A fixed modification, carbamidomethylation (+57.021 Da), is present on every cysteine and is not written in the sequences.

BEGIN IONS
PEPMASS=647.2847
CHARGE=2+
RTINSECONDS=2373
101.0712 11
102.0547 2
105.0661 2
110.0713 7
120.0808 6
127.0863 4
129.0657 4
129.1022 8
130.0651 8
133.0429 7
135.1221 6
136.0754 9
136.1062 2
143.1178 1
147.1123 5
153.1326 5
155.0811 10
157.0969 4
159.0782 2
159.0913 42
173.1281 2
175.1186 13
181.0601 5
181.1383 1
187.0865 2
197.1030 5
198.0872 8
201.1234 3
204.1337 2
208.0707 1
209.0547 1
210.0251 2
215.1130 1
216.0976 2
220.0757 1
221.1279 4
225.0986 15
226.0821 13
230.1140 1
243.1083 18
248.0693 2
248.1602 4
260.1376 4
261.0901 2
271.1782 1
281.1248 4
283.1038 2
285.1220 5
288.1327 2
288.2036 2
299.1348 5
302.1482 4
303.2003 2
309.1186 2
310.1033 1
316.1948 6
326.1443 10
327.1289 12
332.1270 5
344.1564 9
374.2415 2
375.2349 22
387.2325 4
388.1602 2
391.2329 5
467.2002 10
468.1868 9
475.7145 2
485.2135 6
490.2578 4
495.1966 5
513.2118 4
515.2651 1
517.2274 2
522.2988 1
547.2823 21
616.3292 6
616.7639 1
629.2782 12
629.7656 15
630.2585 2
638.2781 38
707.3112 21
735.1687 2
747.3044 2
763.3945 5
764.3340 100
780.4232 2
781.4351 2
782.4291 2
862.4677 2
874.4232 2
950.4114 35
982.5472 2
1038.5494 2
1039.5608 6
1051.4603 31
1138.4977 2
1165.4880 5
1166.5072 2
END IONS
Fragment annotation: 175.1186 y1, 288.2036 y2, 375.2349 y3, 490.2578 y4, 547.2823 y5, 707.3112 y6, 764.3340 y7, 950.4114 y8, 475.7145 y8^2, 1051.4603 y9, 243.1083 b2, 344.1564 b3, 271.1782 y2-17, 747.3044 y7-17, 467.2002 y8-17^2, 517.2274 y9-18^2, 225.0986 b2-18, 226.0821 b2-17, 326.1443 b3-18, 327.1289 b3-17, 513.2118 b4-17, 101.0712 a1, 215.1130 a2, 638.2781 precursor-18^2, 173.1281 internal SL-28, 198.0872 internal NT-18, 201.1234 internal SL, 216.0976 internal NT, 260.1376 internal TW-28, 288.1327 internal TW, 133.0429 immonium C(cam), 159.0913 immonium W
First choice: QNTWGCGN[Deamidated]SLR
Confidence: secure, 99%
Also possible: none close
Modifications: deamidation on N8; Precursor error: -1.5 ppm; Share of listed intensity explained: 64%; Backbone bonds with an ion: 9 of 10; Protein: Prelamin-A/C (LMNA, P02545); Position in protein: 517-527; Organism: Homo sapiens; Observed mass: 1292.555 Da

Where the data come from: This sample is of Homo sapiens origin. Recorded for this sample: run type: fraction series; material: primary fibroblasts, quiescent; genotype: mixed 1:1: Atg5 knockout and wild type with vector; method: SILAC 13C6 Arg/Lys heavy (wild type) vs light (Atg5-/-), high-pH fractionation, Q Exactive; silac mix: heavy wild type plus vector, light Atg5-/-; fraction: fraction 3. For these spectra the fragmentation method was HCD.